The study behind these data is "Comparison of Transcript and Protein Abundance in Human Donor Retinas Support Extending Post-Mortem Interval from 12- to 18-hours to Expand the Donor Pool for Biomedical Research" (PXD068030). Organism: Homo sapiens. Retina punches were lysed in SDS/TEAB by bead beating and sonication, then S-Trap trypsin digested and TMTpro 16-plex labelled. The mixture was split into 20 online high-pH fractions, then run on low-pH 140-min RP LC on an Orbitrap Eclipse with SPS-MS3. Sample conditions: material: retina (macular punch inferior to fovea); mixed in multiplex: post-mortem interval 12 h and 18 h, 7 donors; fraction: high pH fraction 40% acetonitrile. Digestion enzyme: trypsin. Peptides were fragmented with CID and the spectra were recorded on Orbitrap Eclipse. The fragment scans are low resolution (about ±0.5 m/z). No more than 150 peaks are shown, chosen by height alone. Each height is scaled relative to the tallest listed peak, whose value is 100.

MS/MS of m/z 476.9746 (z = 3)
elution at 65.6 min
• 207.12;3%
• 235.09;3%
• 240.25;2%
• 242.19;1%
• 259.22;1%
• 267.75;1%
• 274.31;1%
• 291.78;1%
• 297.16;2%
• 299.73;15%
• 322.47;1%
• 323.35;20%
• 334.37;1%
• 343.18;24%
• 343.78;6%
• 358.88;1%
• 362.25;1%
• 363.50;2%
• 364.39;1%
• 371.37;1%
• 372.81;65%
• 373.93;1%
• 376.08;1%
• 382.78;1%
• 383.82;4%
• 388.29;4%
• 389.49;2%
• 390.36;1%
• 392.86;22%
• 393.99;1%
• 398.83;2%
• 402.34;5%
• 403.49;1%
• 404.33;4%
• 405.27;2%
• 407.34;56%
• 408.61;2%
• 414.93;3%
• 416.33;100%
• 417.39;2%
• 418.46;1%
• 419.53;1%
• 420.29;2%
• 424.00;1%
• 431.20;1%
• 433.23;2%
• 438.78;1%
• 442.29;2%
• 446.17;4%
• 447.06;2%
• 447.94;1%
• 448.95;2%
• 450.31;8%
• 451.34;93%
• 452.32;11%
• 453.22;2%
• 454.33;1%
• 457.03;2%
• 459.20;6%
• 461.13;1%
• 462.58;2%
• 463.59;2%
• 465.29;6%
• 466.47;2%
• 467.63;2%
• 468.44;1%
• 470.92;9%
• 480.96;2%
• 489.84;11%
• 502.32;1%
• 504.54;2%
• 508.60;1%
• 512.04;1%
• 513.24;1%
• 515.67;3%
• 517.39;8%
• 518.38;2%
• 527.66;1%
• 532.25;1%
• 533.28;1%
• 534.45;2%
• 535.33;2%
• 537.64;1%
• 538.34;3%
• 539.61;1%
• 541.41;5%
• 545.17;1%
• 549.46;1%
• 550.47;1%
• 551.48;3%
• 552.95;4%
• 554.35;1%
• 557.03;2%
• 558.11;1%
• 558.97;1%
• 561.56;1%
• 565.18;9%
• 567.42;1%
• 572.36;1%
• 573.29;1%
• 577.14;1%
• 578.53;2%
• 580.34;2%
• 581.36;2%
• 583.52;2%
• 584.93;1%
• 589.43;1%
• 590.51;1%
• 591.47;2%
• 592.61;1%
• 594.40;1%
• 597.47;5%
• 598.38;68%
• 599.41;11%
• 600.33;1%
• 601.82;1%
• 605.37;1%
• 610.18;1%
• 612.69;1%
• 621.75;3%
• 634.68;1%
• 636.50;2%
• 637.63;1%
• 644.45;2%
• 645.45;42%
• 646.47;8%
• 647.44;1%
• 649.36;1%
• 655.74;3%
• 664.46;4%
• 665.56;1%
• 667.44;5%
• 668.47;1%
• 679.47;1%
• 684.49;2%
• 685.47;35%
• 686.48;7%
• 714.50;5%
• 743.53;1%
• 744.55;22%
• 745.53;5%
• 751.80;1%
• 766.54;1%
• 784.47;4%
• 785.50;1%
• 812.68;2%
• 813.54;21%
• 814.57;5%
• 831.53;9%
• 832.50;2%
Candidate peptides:
* (+304.21)-VLQVSFK(+304.21)	very strong
Chemical formula: C55[13C]14H115N11[15N]4O16
Precursor error: +1.6 ppm
Intensity explained: 75%
Cleavages seen: 6 of 6
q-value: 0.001
Observed mass: 1427.902 Da
Fragment annotation: y1 +K(+304.21) (451.34); y2 +F (598.38); y2^2 (299.73); y3 +S (685.47); y3^2 (343.18); y4 +V (784.47); y4^2 (392.86); b1 +(+304.21)-V (404.33); b2 +L (517.39); b3 +Q (645.45); b3^2 (323.35); b4 +V (744.55); b4^2 (372.81); b5 +S (831.53); b5^2 (416.33); b6^2 +F (489.84); y2-NH3 (581.36); y3-H2O (667.44); b5-H2O (813.54); b5-H2O^2 (407.34); prec-H2O^3 (470.92); b1 isotope (405.27); y1 isotope (452.32); b2 isotope (518.38); y2 isotope (599.41); b3 isotope (646.47); y3-H2O isotope (668.47); y3 isotope (686.48); b4 isotope (745.53); y4 isotope (785.50); b5 isotope (832.50)